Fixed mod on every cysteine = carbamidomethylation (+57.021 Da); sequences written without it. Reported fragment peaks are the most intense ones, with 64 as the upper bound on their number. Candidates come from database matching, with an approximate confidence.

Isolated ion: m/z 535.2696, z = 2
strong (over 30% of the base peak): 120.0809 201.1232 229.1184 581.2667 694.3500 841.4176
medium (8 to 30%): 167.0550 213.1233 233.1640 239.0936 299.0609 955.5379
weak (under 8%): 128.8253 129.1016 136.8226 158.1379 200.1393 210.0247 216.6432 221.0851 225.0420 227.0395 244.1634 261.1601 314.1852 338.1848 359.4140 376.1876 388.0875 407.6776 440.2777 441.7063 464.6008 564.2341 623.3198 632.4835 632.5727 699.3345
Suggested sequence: DLFINEYR (near certain, 99%)
Elemental formula: C49H72N12O15
Precursor error: +0.6 ppm
Explained intensity: 73%
Cleavages seen: 4 of 7
Protein match: Anaphase-promoting complex subunit 2 (ANAPC2, Q9UJX6)
What each peak is: 338.18 -> y(2), 581.27 -> y(4), 694.35 -> y(5), 841.42 -> y(6), 229.12 -> b(2), 376.19 -> b(3), 564.23 -> y(4)-NH3, 201.12 -> a(2), 233.16 -> LF-CO internal, 261.16 -> LF internal, 120.08 -> immonium F

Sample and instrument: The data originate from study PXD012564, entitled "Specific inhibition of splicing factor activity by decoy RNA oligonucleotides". Species: Homo sapiens. The sample: strain: HEK293; material: nuclear extract; extract: biotinylated RNA oligonucleotide pull-down. Digest: trypsin. The experiment used Q Exactive as its mass spectrometer. Charge deconvolution was applied to those fragments whose charge was readable.